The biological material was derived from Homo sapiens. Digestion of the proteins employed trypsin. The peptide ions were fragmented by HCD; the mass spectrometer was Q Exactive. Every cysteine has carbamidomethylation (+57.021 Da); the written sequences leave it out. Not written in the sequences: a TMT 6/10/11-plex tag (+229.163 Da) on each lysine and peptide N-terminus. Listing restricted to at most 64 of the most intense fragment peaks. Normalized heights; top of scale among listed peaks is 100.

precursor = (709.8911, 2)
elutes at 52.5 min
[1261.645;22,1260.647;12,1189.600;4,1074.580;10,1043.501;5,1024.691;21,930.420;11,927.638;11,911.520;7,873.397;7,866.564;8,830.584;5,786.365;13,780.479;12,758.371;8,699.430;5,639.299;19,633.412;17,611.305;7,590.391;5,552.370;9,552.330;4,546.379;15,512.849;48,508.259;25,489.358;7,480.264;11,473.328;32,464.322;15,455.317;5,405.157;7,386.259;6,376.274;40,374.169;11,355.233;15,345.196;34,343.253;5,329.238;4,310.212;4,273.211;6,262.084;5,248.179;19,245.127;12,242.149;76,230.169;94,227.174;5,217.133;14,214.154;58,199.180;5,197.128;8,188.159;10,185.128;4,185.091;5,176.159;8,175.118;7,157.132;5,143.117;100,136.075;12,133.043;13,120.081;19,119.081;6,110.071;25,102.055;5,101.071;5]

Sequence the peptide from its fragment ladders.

The precursor m/z of 709.8911 at charge 2+ translates to a neutral mass of 1417.768 Da.

The y series is read from the C-terminus and starts from water plus a proton (19.018):
y1 376.274: +357.256 = K(+229.16)
y2 489.358: +113.084 = L/I
y3 546.379: +57.021 = G
y4 633.412: +87.033 = S
y5 780.479: +147.067 = F
y6 911.520: +131.041 = M
y7 1074.580: +163.060 = Y
Last y ion to whole peptide (MH+): 344.19 = D with the terminal +229.16

The b series is read from the N-terminus and starts from a proton (1.007):
b1 345.196: +344.189 = D with the terminal +229.16
b2 508.259: +163.063 = Y
b3 639.299: +131.040 = M
b4 786.365: +147.066 = F
b5 873.397: +87.032 = S
b6 930.420: +57.023 = G
b7 1043.501: +113.081 = L/I
From: last b ion; to: whole peptide (MH+ - H2O); difference: 357.26 = K(+229.16)

Result: DYMFSGLK, 1417.768 Da (calculated). These steps cannot tell L from I.

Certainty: 0.99
Assignments:
120.081	imm. F
136.075	imm. Y
230.169	intact tag
345.196	b1
376.274	y1
480.264	a2
489.358	y2
508.259	b2
546.379	y3
611.305	a3
633.412	y4
639.299	b3
758.371	a4
780.479	y5
786.365	b4
873.397	b5
911.520	y6
930.420	b6
1043.501	b7
1074.580	y7